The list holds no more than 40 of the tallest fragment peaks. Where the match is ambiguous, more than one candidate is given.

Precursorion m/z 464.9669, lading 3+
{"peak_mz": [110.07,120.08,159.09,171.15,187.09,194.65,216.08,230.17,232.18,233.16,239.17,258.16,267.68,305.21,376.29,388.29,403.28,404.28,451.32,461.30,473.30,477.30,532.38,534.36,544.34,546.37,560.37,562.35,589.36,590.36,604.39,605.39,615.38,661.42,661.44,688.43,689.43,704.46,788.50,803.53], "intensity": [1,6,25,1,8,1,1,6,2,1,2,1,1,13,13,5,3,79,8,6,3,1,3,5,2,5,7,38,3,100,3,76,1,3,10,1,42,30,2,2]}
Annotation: 159.09: imm(W); 267.68: y2 2+; 305.21: tag ion; 376.29: a1; 404.28: b1; 451.32: y1; 534.36: y2; 590.36: b2; 605.39: y3; 661.44: a3; 689.43: b3; 704.46: y4; 788.50: b4; 803.53: y5
Assignment: [+304.2071]-VWVVAT[-18.0106]K[+304.2071] (very likely, 90%)
PTMs: a TMTpro tag on the N-terminus, dehydration on T6 and a TMTpro tag on K7; Chemical formula: C55[13C]14H111N11[15N]4O14; Calculated mass: 1391.8786 Da; Intensity explained: 78%; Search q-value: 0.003; Taxon: Rattus norvegicus; Residues whose order the peaks leave open: none

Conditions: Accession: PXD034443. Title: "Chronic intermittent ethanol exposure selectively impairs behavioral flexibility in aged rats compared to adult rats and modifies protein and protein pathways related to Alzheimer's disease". Origin (species): Rattus norvegicus. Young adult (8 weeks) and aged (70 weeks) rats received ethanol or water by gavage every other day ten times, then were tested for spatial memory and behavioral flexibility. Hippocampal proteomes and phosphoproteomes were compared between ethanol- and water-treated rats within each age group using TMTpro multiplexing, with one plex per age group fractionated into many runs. Experimental condition: material: hippocampus; time: young adult (8 weeks old at start); tmt mix: ethanol gavage and water gavage rats; fraction: 23. Cleavage enzyme: trypsin. Instrument for these spectra: Q Exactive HF.